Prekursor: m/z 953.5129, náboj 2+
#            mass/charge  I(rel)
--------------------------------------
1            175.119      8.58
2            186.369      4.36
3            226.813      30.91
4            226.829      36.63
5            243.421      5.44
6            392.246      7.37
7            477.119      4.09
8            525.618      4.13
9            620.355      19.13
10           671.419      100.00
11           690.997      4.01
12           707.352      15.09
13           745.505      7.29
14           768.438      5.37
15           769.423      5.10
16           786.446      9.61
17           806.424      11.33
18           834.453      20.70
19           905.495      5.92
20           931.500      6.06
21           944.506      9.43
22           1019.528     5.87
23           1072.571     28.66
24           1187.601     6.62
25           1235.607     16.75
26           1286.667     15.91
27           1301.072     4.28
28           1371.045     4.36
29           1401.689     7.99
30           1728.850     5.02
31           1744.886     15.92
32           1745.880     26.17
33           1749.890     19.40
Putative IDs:
1. [TMTpro]-SLDVDANTN[Deamidated]GQVVIR	secure
Elemental formula: C74[13C]7H137N21[15N]2O29; Bonds covered: 10 of 14; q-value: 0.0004
Identified fragments: [(175.12, "y1"), (671.42, "y6"), (786.45, "y7"), (1072.57, "y10"), (1187.60, "y11"), (1286.67, "y12"), (1401.69, "y13"), (392.25, "b1"), (620.36, "b3"), (834.45, "b5"), (905.50, "b6"), (1019.53, "b7"), (1235.61, "b9"), (769.42, "y7-17"), (944.51, "parent-18^2")]

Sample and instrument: Cleaved with trypsin. The mass spectrometer used for acquisition was Orbitrap Fusion Lumos.